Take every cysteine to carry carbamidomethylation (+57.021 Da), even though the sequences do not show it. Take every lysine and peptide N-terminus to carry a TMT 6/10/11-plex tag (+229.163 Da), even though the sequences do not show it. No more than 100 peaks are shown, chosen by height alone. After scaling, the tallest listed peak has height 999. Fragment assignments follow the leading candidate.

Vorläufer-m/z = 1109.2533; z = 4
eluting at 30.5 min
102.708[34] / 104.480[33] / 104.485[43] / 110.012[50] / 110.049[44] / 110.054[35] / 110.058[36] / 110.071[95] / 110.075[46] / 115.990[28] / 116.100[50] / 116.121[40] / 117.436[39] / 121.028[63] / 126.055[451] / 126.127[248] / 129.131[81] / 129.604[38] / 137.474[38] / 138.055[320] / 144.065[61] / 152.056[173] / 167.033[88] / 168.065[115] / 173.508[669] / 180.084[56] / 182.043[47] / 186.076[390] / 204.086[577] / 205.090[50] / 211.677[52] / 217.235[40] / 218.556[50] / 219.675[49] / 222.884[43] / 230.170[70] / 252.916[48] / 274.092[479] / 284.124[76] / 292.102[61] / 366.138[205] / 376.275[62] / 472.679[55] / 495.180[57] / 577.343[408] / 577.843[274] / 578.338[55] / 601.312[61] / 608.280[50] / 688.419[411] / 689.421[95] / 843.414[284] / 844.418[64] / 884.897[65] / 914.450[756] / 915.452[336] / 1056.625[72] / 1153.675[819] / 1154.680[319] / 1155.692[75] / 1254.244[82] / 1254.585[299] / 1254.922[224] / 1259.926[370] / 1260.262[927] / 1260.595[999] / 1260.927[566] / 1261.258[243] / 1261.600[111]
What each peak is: none
Top candidate: not identified

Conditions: Material from Homo sapiens was analysed. Sample details: material: pituitary tumour tissue; clinical group: non-functioning pituitary tumour; extract: TiO2 phosphopeptide enrichment; tmt channels: non-invasive/non-recurrent (126), invasive (127, 129), recurrent (130); fraction: bRPLC fraction 5. Enzyme: trypsin. The measurements used LTQ Orbitrap as the mass spectrometer and HCD for fragmentation.